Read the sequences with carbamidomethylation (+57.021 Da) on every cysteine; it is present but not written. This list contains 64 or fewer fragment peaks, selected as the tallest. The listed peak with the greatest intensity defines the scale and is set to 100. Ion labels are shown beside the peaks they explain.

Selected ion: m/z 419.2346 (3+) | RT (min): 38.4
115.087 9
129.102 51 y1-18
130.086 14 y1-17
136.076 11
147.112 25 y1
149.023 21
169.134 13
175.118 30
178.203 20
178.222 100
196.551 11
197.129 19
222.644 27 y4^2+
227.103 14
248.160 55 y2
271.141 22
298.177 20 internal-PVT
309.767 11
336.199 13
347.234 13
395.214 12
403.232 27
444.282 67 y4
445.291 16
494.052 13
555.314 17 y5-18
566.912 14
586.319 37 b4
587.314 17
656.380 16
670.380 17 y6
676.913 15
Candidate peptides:
  LK[+114.0429]ETPEPVTK: 99%
Elemental formula: C55H94N14O19
Mass error: +0.0 ppm
Protein match: Uncharacterized protein C3orf38 (C3orf38, Q5JPI3)
Protein's organism: Homo sapiens

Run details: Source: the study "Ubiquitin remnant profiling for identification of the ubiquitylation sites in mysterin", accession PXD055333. The sample material stems from Homo sapiens. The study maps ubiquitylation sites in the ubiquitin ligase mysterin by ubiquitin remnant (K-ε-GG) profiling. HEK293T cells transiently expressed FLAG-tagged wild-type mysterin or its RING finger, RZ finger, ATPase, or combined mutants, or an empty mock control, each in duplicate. The sample: strain: HEK293T; material: cells; genotype: mysterin RING finger and ATPase mutant (H4014N/K2426A/K2775A) overexpression; extract: K-ε-GG ubiquitin remnant peptide enrichment. The peptides result from digestion with trypsin. The measurements used Orbitrap Fusion Lumos as the mass spectrometer and HCD for fragmentation.